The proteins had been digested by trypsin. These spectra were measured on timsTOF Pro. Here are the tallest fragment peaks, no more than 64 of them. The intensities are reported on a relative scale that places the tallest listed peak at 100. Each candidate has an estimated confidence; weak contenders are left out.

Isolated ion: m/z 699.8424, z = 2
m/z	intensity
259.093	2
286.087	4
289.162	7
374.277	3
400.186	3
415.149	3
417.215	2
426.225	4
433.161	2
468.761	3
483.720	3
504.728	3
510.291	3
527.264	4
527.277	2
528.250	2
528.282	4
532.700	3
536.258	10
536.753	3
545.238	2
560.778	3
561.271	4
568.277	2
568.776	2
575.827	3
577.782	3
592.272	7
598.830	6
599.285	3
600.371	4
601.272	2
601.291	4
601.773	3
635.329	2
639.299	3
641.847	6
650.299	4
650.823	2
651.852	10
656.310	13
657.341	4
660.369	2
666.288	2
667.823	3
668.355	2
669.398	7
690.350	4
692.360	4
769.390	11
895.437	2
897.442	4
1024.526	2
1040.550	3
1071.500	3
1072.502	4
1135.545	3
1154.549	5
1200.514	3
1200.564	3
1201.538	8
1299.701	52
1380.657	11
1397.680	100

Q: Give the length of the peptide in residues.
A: 11 residues.

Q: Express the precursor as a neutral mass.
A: Taking the proton mass 1.00728 off the m/z and then multiplying by 2 gives 1397.670 Da.

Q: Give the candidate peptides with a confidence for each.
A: VVEC(+71.04)QLETHNR
Confidence: 0.99

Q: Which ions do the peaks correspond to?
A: y2 (289.162) | y3 (426.225) | y4 (527.264) | y8²⁺ (536.258) | y9-NH3²⁺ (592.272) | y10²⁺ (650.299) | y5 (656.310) | y6 (769.390) | y7 (897.442) | y8 (1071.500) | y8+i (1072.502) | y9 (1200.564)

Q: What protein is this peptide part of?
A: Serine/threonine-protein kinase WNK1 (WNK1, Q9H4A3), residues 1132 to 1142.